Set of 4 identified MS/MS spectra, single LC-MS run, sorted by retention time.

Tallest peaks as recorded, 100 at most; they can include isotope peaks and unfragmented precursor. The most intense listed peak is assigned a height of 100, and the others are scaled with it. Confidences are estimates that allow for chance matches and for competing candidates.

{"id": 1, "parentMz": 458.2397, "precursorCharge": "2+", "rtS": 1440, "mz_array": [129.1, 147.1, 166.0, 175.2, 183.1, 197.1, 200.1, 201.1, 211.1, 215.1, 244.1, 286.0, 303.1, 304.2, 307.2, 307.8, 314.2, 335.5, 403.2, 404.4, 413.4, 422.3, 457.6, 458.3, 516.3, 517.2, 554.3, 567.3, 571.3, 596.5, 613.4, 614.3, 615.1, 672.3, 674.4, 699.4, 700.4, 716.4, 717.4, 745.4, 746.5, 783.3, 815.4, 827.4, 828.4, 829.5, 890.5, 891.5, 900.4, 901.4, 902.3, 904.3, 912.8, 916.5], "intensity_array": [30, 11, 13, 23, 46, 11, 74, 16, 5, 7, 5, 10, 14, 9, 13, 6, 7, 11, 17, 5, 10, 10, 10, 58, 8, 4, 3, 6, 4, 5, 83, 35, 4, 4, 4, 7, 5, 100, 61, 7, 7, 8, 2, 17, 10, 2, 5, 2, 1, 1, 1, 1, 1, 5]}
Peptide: AQCPIVER (probable)
Protein match: Small ribosomal subunit protein uS7 (RPS5, P46782) | Residues: 64-71 | Taxon: Homo sapiens
Annotation: {"716.4": "y6", "613.4": "y5", "200.1": "b2", "717.4": "y6 isotope", "183.1": "b2-NH3", "614.3": "y5 isotope", "175.2": "y1", "403.2": "y3", "827.4": "y7-NH3", "303.1": "b3", "307.2": "y5++", "828.4": "y7-NH3 isotope", "286.0": "b3-NH3", "304.2": "y2", "516.3": "y4", "699.4": "y6-NH3", "404.4": "y3 isotope"}

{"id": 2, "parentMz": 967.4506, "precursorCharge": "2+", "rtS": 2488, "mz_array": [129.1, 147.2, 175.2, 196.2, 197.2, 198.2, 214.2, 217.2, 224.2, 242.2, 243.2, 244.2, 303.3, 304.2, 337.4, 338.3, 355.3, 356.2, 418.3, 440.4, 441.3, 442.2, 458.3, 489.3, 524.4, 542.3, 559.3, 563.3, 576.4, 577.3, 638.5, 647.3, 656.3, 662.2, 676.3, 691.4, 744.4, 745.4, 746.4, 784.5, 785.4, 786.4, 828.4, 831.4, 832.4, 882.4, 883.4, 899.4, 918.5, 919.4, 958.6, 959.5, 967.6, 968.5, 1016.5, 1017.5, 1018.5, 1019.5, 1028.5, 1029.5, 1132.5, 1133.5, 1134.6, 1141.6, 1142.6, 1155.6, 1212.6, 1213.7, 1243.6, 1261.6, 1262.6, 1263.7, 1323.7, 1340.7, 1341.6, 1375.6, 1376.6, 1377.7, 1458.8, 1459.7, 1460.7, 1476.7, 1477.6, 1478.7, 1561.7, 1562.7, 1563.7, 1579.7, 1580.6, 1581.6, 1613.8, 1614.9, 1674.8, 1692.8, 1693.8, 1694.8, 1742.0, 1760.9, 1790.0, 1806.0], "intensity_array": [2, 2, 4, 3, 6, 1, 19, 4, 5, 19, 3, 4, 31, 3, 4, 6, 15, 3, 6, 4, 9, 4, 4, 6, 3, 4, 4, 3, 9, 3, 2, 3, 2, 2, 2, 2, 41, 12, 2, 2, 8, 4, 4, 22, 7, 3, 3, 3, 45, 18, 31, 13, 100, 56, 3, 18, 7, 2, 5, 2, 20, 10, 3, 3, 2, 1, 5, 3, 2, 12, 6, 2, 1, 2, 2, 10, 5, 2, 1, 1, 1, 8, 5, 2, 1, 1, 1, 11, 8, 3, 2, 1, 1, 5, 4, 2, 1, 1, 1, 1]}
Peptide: QLLCTNEDVSSPASADQR (probable)
Protein match: Sideroflexin-4 (SFXN4, Q6P4A7) | Residues: 67-84 | Taxon: Homo sapiens
Annotation: {"918.5": "y9", "744.4": "y7", "958.6": "parent-H2O++", "303.3": "y2", "831.4": "y8", "1132.5": "y11", "214.2": "a2", "242.2": "b2", "919.4": "y9 isotope", "1017.5": "y10", "355.3": "b3", "1261.6": "y12", "745.4": "y7 isotope", "1579.7": "y15", "1375.6": "y13", "1133.5": "y11 isotope", "576.4": "y5", "441.3": "b4-NH3", "1476.7": "y14", "785.4": "b7-NH3", "1580.6": "y15 isotope", "832.4": "y8 isotope", "1018.5": "y10 isotope", "338.3": "b3-NH3", "418.3": "y3", "489.3": "y4", "1262.6": "y12 isotope", "1477.6": "y14 isotope", "1692.8": "y16", "1376.6": "y13 isotope", "224.2": "b2-H2O", "458.3": "b4", "337.4": "b3-H2O", "542.3": "b5-NH3", "440.4": "b4-H2O", "175.2": "y1", "786.4": "b7-NH3 isotope", "1693.8": "y16 isotope", "559.3": "b5", "899.4": "b8-H2O", "1016.5": "b9", "577.3": "y5 isotope", "647.3": "y6", "356.2": "b3 isotope", "784.5": "b7-H2O", "1340.7": "b13-H2O", "656.3": "b6-NH3", "1243.6": "y12-H2O", "1613.8": "b16-H2O", "1562.7": "y15-NH3", "1561.7": "y15-H2O", "1459.7": "y14-NH3", "1563.7": "y15-NH3 isotope", "1614.9": "b16-H2O isotope", "1674.8": "y16-H2O", "1458.8": "y14-H2O", "1460.7": "y14-NH3 isotope", "1806.0": "y17"}

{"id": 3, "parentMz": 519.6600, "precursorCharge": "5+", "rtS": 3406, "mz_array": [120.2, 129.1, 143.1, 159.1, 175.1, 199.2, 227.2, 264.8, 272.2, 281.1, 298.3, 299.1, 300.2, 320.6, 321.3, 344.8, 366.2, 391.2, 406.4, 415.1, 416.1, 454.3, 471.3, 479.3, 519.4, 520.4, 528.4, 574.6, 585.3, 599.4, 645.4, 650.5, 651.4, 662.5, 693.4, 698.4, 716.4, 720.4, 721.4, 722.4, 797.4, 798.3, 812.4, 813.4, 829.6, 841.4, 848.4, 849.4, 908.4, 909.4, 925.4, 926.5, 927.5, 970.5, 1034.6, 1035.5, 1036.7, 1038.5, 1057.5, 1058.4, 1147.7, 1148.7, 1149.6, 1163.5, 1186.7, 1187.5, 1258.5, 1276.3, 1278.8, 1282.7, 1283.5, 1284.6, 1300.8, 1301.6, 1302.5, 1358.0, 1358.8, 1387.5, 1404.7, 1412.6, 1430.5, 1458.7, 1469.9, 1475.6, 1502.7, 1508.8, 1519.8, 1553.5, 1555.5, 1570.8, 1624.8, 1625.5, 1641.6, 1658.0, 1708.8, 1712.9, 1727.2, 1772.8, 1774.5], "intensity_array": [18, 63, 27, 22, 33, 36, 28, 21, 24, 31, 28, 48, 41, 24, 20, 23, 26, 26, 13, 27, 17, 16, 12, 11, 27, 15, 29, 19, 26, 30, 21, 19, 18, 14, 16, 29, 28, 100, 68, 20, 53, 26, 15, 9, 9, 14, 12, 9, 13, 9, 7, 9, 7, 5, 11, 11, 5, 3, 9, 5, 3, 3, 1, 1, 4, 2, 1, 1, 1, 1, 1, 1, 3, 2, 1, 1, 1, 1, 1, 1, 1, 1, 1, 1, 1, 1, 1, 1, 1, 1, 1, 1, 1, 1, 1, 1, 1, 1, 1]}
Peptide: ILDHLTMIDNKNESELEAHLCR (probable)
Protein match: Cytoskeleton-associated protein 5 (CKAP5, Q14008) | Residues: 1775-1796 | Taxon: Homo sapiens
Annotation: {"199.2": "a2", "175.1": "y1", "599.4": "y5", "528.4": "y4", "227.2": "b2", "391.2": "y3", "264.8": "y4++", "693.4": "b6", "841.4": "y7", "479.3": "b4", "1057.5": "y9", "829.6": "y14++", "1058.4": "y9 isotope", "970.5": "y8", "1186.7": "y10", "1187.5": "y10 isotope", "1624.8": "b14"}

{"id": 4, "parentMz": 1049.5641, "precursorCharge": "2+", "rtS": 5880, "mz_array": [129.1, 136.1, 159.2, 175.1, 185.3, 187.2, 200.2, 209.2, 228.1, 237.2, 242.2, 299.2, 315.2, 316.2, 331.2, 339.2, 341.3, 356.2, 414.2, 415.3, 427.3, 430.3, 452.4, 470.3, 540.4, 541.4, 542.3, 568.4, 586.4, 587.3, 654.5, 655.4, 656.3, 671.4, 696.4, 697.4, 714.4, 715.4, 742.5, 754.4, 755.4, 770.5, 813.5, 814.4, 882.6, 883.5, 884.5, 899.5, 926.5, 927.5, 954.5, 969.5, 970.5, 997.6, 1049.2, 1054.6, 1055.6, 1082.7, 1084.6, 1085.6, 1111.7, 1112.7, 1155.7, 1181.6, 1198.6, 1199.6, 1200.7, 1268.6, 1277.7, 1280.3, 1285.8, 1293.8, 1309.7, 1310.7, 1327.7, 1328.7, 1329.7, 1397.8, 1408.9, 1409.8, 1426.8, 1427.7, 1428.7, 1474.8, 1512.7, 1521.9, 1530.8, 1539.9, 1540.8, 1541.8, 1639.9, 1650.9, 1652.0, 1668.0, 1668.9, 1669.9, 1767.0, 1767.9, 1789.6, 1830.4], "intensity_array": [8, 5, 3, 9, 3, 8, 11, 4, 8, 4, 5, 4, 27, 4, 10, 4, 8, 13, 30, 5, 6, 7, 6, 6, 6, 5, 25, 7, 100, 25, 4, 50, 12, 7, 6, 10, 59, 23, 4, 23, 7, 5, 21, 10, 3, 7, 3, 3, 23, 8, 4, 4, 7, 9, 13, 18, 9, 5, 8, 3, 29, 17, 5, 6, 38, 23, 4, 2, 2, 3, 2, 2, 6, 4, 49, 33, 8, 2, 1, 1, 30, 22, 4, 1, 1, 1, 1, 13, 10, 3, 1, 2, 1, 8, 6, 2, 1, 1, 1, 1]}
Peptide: LNQCNLQTQTVTVNPIRR (probable)
Protein match: Tyrosine-protein phosphatase non-receptor type 21 (PTPN21, Q16825) | Residues: 306-323 | Taxon: Homo sapiens
Annotation: {"655.4": "y5", "1327.7": "b12-NH3", "1328.7": "b12-NH3 isotope", "1426.8": "b13-NH3", "754.4": "y6", "1427.7": "b13-NH3 isotope", "356.2": "b3", "1539.9": "b14-H2O", "656.3": "y5 isotope", "200.2": "a2", "331.2": "y2", "175.1": "y1", "228.1": "b2", "755.4": "y6 isotope", "427.3": "y3-NH3", "954.5": "y8", "339.2": "b3-NH3"}

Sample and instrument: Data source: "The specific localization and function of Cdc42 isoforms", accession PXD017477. Source species: Homo sapiens. Experimental condition: strain: HEK; material: cell lysate; extract: GFP-Trap immunoprecipitation, on-bead trypsin/LysC digest; time: 2 days after transfection. The proteins had been digested by trypsin. MS/MS on Orbitrap Fusion, fragmentation by HCD. MS2 resolution: low (0.5 m/z tolerance).